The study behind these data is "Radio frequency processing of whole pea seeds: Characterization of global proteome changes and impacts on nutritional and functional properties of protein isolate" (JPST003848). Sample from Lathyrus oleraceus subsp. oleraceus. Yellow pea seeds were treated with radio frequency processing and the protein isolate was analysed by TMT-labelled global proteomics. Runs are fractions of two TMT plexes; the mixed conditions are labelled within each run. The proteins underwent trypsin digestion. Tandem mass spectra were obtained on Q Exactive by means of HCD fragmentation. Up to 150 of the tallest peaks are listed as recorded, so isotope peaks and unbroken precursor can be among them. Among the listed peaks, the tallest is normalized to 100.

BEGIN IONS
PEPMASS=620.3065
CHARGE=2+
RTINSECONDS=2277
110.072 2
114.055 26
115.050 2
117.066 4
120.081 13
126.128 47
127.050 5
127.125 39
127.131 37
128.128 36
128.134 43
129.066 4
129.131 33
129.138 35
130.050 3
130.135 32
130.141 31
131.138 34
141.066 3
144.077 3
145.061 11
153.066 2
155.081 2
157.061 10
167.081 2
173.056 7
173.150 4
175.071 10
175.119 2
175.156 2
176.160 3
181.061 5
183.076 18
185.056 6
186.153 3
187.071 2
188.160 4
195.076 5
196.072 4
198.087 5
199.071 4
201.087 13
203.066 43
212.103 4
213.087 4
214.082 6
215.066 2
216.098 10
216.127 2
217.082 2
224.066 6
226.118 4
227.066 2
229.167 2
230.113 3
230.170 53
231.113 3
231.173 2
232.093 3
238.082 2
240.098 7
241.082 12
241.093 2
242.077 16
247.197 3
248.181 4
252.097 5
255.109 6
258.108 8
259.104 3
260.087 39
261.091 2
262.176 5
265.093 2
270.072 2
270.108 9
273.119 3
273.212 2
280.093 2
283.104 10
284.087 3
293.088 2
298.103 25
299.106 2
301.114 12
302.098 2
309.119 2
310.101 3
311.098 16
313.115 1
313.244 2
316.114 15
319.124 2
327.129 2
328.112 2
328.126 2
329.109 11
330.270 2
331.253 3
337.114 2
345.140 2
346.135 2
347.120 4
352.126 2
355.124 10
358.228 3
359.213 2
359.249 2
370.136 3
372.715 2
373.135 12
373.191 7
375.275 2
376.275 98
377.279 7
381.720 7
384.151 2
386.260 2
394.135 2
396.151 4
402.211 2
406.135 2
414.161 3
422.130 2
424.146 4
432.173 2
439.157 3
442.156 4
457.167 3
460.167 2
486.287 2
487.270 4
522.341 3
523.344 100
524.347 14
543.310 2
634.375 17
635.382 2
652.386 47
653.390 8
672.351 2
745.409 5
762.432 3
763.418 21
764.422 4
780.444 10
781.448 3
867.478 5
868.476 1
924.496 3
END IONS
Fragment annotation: 376.275 y1 | 523.344 y2 | 652.386 y3 | 780.444 y4 | 867.478 y5 | 924.496 y6 | 114.055 b1 | 201.087 b2 | 316.114 b3 | 373.135 b4 | 460.167 b5 | 359.249 y1-NH3 | 634.375 y3-H2O | 762.432 y4-H2O | 763.418 y4-NH3 | 381.720 y4-H2O^2 | 183.076 b2-H2O | 298.103 b3-H2O | 355.124 b4-H2O | 442.156 b5-H2O | 345.140 a4 | 432.173 a5 | 117.066 internal-GS-CO | 127.050 internal-GS-H2O | 145.061 internal-GS | 173.056 internal-DG | 175.071 internal-SD-CO | 185.056 internal-SD-H2O | 198.087 internal-SQ-H2O | 203.066 internal-SD | 216.098 internal-SQ | 230.113 internal-QE-CO | 240.098 internal-QE-H2O | 242.077 internal-SDG-H2O | 255.109 internal-GSQ-H2O | 258.108 internal-QE | 260.087 internal-SDG | 273.119 internal-GSQ | 347.120 internal-SDGS | 120.081 Imm-F | 230.170 tag ion | 126.128 reporter ion | 127.125 reporter ion | 127.131 reporter ion | 128.128 reporter ion | 128.134 reporter ion | 129.131 reporter ion | 129.138 reporter ion | 130.135 reporter ion | 130.141 reporter ion | 131.138 reporter ion | 231.173 tag ion+i | 261.091 internal-SDG+i | 299.106 b3-H2O+i | 377.279 y1+i | 524.347 y2+i | 635.382 y3-H2O+i | 653.390 y3+i | 764.422 y4-NH3+i | 781.448 y4+i | 868.476 y5+i
Call: [+42.0106]-ASDGSQEFK[+229.1629]
Conf.: very strong
Modified residues: acetylation on the N-terminus and a TMT 6/10/11-plex tag on K9
Molecular formula: C50[13C]4H83N12[15N]O20
Calculated monoisotopic mass: 1238.5982 Da
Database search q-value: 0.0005
Protein: Uncharacterized protein (KIW84_076665, A0A9D5A3S9)
Protein positions: 2-10
Measured neutral mass: 1238.598 Da